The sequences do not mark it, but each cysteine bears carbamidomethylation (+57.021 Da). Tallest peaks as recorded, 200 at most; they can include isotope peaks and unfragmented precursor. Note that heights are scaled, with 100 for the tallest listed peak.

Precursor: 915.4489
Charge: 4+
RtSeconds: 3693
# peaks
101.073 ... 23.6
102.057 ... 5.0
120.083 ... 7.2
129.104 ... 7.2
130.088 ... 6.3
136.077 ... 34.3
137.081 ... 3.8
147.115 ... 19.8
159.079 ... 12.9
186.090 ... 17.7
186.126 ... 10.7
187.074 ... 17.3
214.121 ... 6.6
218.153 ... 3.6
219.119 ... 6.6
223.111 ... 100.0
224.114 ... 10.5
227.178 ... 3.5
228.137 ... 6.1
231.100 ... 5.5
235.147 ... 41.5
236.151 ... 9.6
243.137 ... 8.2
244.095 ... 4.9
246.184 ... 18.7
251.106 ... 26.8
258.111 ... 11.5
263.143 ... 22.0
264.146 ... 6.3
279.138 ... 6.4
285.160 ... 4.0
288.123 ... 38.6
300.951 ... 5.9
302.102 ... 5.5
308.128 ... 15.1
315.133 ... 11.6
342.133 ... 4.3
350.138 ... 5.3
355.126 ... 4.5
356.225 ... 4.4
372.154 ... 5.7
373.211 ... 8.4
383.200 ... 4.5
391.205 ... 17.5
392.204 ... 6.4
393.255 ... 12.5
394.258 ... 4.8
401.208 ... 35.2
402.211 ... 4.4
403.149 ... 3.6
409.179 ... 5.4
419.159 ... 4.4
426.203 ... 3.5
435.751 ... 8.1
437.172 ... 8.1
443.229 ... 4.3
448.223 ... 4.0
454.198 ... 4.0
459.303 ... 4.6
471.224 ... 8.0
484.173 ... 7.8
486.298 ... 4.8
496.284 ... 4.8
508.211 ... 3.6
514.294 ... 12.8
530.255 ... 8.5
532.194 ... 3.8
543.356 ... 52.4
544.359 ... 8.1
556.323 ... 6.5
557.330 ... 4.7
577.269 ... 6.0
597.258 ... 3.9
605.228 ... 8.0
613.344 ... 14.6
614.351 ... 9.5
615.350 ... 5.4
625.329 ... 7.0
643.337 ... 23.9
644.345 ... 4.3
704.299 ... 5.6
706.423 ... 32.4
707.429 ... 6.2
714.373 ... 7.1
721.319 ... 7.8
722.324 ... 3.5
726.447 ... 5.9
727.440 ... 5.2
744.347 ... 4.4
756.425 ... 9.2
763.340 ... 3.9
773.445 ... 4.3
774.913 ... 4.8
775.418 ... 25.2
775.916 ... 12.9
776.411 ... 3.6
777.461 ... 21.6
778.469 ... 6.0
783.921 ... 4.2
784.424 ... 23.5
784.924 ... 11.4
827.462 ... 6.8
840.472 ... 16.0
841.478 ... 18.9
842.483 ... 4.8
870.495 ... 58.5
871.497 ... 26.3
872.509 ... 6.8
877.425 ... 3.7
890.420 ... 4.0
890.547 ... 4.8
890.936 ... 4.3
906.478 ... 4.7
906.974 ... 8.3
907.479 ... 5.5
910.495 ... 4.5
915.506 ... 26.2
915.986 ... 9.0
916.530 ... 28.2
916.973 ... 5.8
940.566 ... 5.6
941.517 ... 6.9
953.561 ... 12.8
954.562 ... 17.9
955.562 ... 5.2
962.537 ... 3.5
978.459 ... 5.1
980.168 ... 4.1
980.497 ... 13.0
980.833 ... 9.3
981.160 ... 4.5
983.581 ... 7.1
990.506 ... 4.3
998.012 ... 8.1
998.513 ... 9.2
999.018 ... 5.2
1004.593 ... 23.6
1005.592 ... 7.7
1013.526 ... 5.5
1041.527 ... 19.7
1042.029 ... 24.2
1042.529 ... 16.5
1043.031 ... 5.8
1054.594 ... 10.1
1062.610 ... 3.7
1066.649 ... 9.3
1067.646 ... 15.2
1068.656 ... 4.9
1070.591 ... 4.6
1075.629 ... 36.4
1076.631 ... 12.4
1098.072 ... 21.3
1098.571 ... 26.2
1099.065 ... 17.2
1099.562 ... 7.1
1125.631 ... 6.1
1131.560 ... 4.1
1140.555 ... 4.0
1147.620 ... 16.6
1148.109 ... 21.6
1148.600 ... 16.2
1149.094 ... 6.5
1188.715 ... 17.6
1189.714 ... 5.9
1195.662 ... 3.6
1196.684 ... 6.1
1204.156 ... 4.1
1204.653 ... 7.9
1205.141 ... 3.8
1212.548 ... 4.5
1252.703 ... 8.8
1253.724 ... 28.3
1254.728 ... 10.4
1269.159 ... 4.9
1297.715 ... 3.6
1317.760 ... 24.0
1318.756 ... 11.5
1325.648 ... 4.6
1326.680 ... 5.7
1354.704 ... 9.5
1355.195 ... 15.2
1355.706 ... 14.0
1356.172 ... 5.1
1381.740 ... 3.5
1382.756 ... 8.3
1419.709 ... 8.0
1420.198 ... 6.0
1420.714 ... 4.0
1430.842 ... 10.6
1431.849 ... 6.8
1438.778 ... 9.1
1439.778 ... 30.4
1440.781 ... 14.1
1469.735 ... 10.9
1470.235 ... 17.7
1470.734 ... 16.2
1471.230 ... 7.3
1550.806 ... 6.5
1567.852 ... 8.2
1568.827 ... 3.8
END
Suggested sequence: SYGEANVTEGDEIVISYMEHHSNIIPWQQLAK (probable, 90%)
Modifications: none
Chemical formula: C162H244N42O53S
Calculated mass: 3657.7410 Da
Precursor error: +7.0 ppm
Share of listed intensity explained: 36%
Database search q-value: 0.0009
Protein: cysteine desulfurase (RAK27_00395, A0AAW9JTU6)
Residues: 103-134
Measured neutral mass: 3657.766 Da
Residues the ladder does not order: S1-Y2, N6-V7, T8-E9, G10-E12, I13-V14, Y17-I24, W27-Q28, Q29-L30
Fragment matches: 223.111 is a2; 870.495 is y7; 288.123 is internal TEG; 136.077 is imm(Y); 251.106 is b2; 871.497 is y7 isotope; 1098.571 is y18 2+ isotope; 1042.029 is y17 2+ isotope; 101.073 is imm(Q); 1098.072 is y18 2+; 147.115 is y1; 1041.527 is y17 2+; 1470.235 is y25 2+ isotope; 1099.065 is y18 2+ 2nd isotope; 1042.529 is y17 2+ 2nd isotope; 1470.734 is y25 2+ 2nd isotope; 1355.195 is y23 2+ isotope; 308.128 is b3; 1355.706 is y23 2+ 2nd isotope; 980.497 is y25 3+ isotope; 315.133 is internal EAN; 258.111 is internal GEA; 1469.735 is y25 2+; 224.114 is a2 isotope; 1354.704 is y23 2+; 980.833 is y25 3+ 2nd isotope; 998.513 is y16 2+ isotope; 998.012 is y16 2+; 437.172 is b4; 435.751 is y7 2+; 605.228 is b6-NH3; 1204.653 is y20 2+ isotope; 721.319 is b7; 1471.230 is y25 2+ 3rd isotope; 129.104 is y1-H2O; 983.581 is y8; 1099.562 is y18 2+ 3rd isotope; 130.088 is y1-NH3; 1043.031 is y17 2+ 3rd isotope; 372.154 is internal GEAN; 704.299 is b7-NH3; 302.102 is internal EGD; 409.179 is a4; 350.138 is internal YGE; 999.018 is y16 2+ 2nd isotope; 102.057 is imm(E); 459.303 is y4; 981.160 is y25 3+ 3rd isotope; 419.159 is b4-H2O; 773.445 is y6; 1204.156 is y20 2+; 980.168 is y25 3+; 285.160 is internal ANV; 137.081 is imm(Y) isotope; 508.211 is b5; 403.149 is internal TEGD; 218.153 is y2; 722.324 is b7 isotope
Looks chimeric with: YVQGEGELLNLGYFVK, 2+, precursor 914.99. Ions: 246.184 is y2; 263.143 is b2; 391.205 is b3; 393.255 is y3; 448.223 is b4; 556.323 is y4; 577.269 is b5; 613.344 is y5; 763.340 is b7; 840.472 is y7; 953.561 is y8; 1066.649 is y9; 1252.703 is y11; 1438.778 is y13

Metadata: Sample details: material: bacterial cells; medium: meat simulation medium; time: exponential growth phase. The peptides result from digestion with trypsin. Measured on Q Exactive HF-X (HCD).